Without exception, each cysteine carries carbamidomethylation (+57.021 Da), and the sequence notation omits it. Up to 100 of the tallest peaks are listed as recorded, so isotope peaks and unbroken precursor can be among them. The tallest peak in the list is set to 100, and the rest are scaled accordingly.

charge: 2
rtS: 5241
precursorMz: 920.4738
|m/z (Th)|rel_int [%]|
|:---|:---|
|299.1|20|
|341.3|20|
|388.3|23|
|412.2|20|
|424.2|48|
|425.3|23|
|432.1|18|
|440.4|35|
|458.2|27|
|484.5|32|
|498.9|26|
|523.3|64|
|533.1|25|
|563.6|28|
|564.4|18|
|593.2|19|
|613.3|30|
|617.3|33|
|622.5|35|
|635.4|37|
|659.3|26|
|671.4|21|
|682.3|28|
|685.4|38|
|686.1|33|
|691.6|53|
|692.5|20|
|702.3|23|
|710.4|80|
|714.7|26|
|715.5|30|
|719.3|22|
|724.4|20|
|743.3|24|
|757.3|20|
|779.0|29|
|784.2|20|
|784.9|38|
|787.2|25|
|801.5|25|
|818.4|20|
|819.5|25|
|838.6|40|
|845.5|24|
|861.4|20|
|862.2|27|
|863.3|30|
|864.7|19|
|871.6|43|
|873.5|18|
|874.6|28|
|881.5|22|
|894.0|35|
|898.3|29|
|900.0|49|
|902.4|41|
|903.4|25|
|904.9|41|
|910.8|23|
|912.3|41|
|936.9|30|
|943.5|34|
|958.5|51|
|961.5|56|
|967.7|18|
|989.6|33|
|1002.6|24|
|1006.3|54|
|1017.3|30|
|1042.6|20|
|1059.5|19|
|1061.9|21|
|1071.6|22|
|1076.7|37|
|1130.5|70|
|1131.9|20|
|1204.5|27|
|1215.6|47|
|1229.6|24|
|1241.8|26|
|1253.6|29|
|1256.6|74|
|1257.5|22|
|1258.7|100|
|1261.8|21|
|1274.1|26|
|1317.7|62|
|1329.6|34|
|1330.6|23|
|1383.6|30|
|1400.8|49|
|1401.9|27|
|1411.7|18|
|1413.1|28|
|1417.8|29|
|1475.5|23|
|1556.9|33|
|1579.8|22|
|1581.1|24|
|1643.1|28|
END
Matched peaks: y3 +YNK = 424.2, y4 +V = 523.3, y5 +V = 622.5, y7 +SE = 838.6, y8 +E = 967.7, y8 2+ = 484.5, y9 +Y = 1130.5, y10 +Q = 1258.7, y11 +A = 1329.6, y12 +A = 1400.8, y14 +GV = 1556.9, y14 2+ = 779.0, b4 = 341.3, b5 +V = 440.4, b8 +AAQ = 710.4, b9 +Y = 873.5, b10 +E = 1002.6, b13 +SEV = 1317.7, b15 +VY = 1579.8, b11-H2O = 1071.6, a5 = 412.2, y11 M+1 = 1330.6, y12 M+1 = 1401.9
First choice: LVAGVAAQYESEVVYNK
Estimated probability: 90%
Modifications: none | Formula: C83H130N20O27 | Bonds covered: 12 of 16 | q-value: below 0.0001 | Order not fixed by the main ion series: L1-A3, S11-E12, N16-K17

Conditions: The specimen is from Cutibacterium granulosum DSM 20700. Protein cleavage by trypsin. The fragmentation method was CID, and the measurements were made on Orbitrap Fusion Lumos. Fragment m/z values are accurate only to about 0.5.